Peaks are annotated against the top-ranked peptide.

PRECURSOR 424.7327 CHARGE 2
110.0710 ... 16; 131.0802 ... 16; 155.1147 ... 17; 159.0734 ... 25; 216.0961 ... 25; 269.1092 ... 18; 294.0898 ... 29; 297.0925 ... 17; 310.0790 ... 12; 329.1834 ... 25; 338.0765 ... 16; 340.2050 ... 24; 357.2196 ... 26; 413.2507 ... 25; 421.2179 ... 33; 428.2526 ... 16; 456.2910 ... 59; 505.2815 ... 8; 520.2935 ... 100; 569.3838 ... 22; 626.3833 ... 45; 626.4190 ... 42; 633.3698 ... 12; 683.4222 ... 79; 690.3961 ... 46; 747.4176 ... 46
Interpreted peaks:
421.22	y3
520.29	y4
633.37	y5
690.40	y6
747.42	y7
159.07	b2
216.10	b3
329.18	b4
428.25	b5
456.29	y4-CH4SO
683.42	y7-CH4SO
131.08	a2
Leading candidate: TGGLVM(ox)VR
Posterior probability: 90%
Next best: n/a
Chemical formula: C35H65N11O11S | Calculated mass: 847.4586 Da | Mass error: -9.1 ppm | Measured neutral mass: 847.451 Da

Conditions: Conditions of this sample: organism: Mycobacterium bovis BCG; medium: Sauton medium; extract: SDS-PAGE gel band, in-gel trypsin digest. Peptides were generated by digestion with trypsin. Tandem mass spectra were obtained on TripleTOF 5600.